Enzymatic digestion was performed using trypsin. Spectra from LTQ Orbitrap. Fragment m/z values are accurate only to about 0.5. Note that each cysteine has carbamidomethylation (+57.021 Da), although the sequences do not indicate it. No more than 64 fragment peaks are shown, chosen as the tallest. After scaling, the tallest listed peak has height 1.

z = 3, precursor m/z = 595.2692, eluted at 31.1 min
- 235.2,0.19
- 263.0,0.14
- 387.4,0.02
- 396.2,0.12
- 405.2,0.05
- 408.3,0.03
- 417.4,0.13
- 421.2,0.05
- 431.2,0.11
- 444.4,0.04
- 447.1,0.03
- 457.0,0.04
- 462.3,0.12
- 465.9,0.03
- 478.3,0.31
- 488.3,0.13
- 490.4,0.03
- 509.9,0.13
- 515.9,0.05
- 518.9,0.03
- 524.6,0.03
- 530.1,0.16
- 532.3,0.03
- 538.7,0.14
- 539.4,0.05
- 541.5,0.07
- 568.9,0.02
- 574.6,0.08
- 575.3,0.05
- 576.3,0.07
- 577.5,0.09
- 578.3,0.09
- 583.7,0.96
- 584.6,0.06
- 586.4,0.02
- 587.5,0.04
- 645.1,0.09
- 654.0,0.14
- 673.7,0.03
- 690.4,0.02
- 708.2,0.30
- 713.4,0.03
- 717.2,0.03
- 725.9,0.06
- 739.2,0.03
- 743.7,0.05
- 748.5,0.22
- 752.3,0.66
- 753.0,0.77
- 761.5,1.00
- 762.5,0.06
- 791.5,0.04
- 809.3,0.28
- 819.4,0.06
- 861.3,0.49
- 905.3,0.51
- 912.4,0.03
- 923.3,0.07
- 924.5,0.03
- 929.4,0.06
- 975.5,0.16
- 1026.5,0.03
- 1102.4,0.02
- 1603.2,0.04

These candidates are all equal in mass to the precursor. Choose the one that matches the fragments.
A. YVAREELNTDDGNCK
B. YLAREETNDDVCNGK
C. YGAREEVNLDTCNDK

A, that is, YVAREELNTDDGNCK.

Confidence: 0.99
Fragment matches: 235.2 a2, 263.0 b2, 396.2 y7-H2O^2, 405.2 y7^2, 421.2 y3, 431.2 b7^2, 462.3 y8^2 or a4, 478.3 y4, 488.3 b8^2, 490.4 b4, 509.9 y9-H2O^2, 518.9 y9^2, 538.7 b9^2, 576.3 y5-NH3, 583.7 y10^2, 654.0 b11^2, 708.2 y6, 725.9 y12^2, 748.5 b6, 752.3 y13-H2O^2, 761.5 y13^2, 809.3 y7, 819.4 b14^2, 861.3 b7, 923.3 y8, 924.5 y8 isotope, 975.5 b8